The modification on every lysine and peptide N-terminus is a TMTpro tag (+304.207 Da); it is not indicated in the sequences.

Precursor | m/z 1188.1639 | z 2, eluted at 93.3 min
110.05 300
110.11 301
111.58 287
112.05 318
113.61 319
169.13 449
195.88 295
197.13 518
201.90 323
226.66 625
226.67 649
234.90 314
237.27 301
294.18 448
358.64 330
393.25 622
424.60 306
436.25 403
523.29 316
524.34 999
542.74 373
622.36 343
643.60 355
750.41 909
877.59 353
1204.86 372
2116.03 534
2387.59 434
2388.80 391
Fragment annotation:
524.34	y5
436.25	b1
523.29	b2
622.36	b3
750.41	b4
294.18	internal-PPV
393.25	internal-PPVV
Best candidate: MSVQPTVSLGGFEITPPVVL
Reliability: 90%
Formula: C103[13C]7H180N22[15N]2O31S; Theoretical neutral mass: 2374.3143 Da; Mass error: -0.4 ppm; Intensity explained: 32%; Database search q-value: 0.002; From protein: Nucleophosmin (NPM1, P06748); Location: 81-100; Taxon: Homo sapiens; Measured neutral mass: 2374.313 Da; Cleavage: one end was not made by the enzyme; Residues the ladder does not order: P5-T15, P16-L20

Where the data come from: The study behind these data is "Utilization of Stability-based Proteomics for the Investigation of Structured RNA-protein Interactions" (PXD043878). Sampled organism(s): Homo sapiens. The peptides result from digestion with trypsin. Fragment spectra were generated by HCD and measured on Orbitrap Exploris 480.